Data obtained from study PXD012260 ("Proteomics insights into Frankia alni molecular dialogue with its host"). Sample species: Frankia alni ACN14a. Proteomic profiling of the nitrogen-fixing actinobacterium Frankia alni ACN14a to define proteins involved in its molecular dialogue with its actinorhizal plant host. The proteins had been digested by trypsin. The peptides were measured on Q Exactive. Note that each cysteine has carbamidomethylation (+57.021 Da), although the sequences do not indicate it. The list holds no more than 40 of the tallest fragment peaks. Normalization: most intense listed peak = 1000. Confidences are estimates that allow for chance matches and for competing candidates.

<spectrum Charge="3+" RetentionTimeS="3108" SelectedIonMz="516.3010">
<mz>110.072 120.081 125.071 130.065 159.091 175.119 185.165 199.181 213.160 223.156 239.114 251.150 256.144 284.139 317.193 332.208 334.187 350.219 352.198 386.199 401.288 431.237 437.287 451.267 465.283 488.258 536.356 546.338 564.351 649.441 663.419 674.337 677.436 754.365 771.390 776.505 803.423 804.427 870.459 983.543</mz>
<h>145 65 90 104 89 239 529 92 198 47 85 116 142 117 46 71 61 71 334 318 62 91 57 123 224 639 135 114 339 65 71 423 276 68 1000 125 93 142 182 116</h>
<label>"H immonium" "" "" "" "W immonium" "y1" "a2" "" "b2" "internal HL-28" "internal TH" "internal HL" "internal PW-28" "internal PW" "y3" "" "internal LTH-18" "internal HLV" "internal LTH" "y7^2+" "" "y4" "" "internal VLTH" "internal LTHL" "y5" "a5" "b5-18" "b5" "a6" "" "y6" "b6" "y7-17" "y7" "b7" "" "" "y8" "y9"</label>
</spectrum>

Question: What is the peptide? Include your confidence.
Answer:
#1 LVLTHLVPWGNAAR - 99%

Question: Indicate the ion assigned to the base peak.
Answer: The peak at m/z 771.390 is assigned to y7, which represents the last 7 residues (PWGNAAR), charge 1+.

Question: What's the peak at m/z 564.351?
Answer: m/z 564.351: b5, the first 5 residues (LVLTH), charge 1+.

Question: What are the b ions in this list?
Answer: b2, b5, b6 and b7.

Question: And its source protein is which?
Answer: Metallo-beta-lactamase domain-containing protein (FRAAL1504, Q0RQL4), residues 188 to 201.